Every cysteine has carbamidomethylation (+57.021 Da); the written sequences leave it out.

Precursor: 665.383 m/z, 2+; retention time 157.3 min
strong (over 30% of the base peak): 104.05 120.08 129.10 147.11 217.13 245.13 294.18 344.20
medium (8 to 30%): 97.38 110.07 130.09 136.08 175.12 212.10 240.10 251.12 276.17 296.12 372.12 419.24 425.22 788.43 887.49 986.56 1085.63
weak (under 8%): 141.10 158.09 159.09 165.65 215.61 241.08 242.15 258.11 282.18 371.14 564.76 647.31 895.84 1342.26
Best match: PFVVVALQEATR (prob. 99%)
Chemical formula: C61H100N16O17; Matched intensity: 50%; Cleavages seen: 6 of 11; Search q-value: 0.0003; Precursor neutral mass: 1328.751 Da; Termini: one end was not made by the enzyme; Order not fixed by the main ion series: P1-F2, A6-A10
Ion assignments: 120.08 -> immonium F; 245.13 -> b2; 217.13 -> a2; 344.20 -> b3; 986.56 -> y9; 175.12 -> y1; 887.49 -> y8; 240.10 -> internal QE-18; 276.17 -> y2; 788.43 -> y7; 1085.63 -> y10; 258.11 -> internal QE; 158.09 -> y1-17; 242.15 -> internal LQ

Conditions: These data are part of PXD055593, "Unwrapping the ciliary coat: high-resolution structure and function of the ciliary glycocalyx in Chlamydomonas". Source species: Chlamydomonas reinhardtii. Conditions of this sample: strain: M32; genotype: wild type; material: isolated cilia. The peptides come from proteins digested with trypsin. The mass spectrometer used was Q Exactive HF, with HCD as the fragmentation method.